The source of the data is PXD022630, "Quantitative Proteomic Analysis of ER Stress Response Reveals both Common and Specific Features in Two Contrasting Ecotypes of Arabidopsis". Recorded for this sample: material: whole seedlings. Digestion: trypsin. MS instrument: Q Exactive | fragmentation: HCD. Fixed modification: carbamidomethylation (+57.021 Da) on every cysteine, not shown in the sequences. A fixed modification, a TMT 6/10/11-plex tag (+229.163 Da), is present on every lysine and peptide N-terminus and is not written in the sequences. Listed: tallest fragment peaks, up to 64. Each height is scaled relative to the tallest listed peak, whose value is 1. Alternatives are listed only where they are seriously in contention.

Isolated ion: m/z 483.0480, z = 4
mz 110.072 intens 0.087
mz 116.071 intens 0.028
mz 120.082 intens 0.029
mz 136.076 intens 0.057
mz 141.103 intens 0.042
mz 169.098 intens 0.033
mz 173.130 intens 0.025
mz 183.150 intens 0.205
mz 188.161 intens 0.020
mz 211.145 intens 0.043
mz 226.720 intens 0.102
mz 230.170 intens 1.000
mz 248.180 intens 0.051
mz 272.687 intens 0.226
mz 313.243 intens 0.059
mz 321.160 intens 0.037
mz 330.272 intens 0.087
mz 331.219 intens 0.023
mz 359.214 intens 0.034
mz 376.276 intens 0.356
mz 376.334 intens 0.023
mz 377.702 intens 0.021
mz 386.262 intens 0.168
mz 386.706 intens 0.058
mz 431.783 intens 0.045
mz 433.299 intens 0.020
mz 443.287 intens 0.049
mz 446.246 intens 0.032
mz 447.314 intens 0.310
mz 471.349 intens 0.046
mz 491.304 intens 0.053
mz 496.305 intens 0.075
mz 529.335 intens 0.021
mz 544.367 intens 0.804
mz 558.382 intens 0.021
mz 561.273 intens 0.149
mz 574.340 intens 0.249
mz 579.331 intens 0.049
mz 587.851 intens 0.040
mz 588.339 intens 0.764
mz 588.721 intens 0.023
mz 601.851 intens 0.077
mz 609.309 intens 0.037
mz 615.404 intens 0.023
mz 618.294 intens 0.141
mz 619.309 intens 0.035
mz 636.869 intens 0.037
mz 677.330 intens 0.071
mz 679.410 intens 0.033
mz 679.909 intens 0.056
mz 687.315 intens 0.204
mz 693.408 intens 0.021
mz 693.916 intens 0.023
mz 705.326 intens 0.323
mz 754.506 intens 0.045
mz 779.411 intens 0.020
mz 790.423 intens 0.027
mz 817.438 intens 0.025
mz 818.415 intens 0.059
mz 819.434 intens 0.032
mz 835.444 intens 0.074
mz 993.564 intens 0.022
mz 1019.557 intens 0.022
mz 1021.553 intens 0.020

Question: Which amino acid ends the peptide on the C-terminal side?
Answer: K, lysine.

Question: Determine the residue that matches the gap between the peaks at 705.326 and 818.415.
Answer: Gap 113.089: leucine or isoleucine (L/I), residue mass 113.084.

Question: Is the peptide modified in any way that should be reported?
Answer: None.

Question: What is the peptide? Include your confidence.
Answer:
- ESDGSLKPLPAK (confidence 90%)

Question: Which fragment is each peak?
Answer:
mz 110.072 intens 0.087 [none]
mz 116.071 intens 0.028 [none]
mz 120.082 intens 0.029 [none]
mz 136.076 intens 0.057 [none]
mz 141.103 intens 0.042 [internal PA-CO]
mz 169.098 intens 0.033 [internal PA]
mz 173.130 intens 0.025 [none]
mz 183.150 intens 0.205 [internal PL-CO]
mz 188.161 intens 0.020 [none]
mz 211.145 intens 0.043 [internal PL]
mz 226.720 intens 0.102 [none]
mz 230.170 intens 1.000 [whole tag]
mz 248.180 intens 0.051 [none]
mz 272.687 intens 0.226 [y3²⁺]
mz 313.243 intens 0.059 [none]
mz 321.160 intens 0.037 [none]
mz 330.272 intens 0.087 [none]
mz 331.219 intens 0.023 [a1]
mz 359.214 intens 0.034 [b1]
mz 376.276 intens 0.356 [y1]
mz 376.334 intens 0.023 [none]
mz 377.702 intens 0.021 [none]
mz 386.262 intens 0.168 [none]
mz 386.706 intens 0.058 [none]
mz 431.783 intens 0.045 [none]
mz 433.299 intens 0.020 [none]
mz 443.287 intens 0.049 [none]
mz 446.246 intens 0.032 [b2]
mz 447.314 intens 0.310 [y2]
mz 471.349 intens 0.046 [internal LK]
mz 491.304 intens 0.053 [none]
mz 496.305 intens 0.075 [none]
mz 529.335 intens 0.021 [none]
mz 544.367 intens 0.804 [y3]
mz 558.382 intens 0.021 [internal SLK]
mz 561.273 intens 0.149 [b3]
mz 574.340 intens 0.249 [none]
mz 579.331 intens 0.049 [b7-H2O²⁺]
mz 587.851 intens 0.040 [none]
mz 588.339 intens 0.764 [b7²⁺]
mz 588.721 intens 0.023 [none]
mz 601.851 intens 0.077 [none]
mz 609.309 intens 0.037 [none]
mz 615.404 intens 0.023 [internal GSLK]
mz 618.294 intens 0.141 [b4]
mz 619.309 intens 0.035 [none]
mz 636.869 intens 0.037 [b8²⁺]
mz 677.330 intens 0.071 [a5]
mz 679.410 intens 0.033 [none]
mz 679.909 intens 0.056 [none]
mz 687.315 intens 0.204 [b5-H2O]
mz 693.408 intens 0.021 [b9²⁺]
mz 693.916 intens 0.023 [b9²⁺+i]
mz 705.326 intens 0.323 [b5]
mz 754.506 intens 0.045 [y5]
mz 779.411 intens 0.020 [none]
mz 790.423 intens 0.027 [a6]
mz 817.438 intens 0.025 [none]
mz 818.415 intens 0.059 [b6]
mz 819.434 intens 0.032 [none]
mz 835.444 intens 0.074 [none]
mz 993.564 intens 0.022 [none]
mz 1019.557 intens 0.022 [none]
mz 1021.553 intens 0.020 [none]

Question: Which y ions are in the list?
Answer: y1, y2, y3 and y5.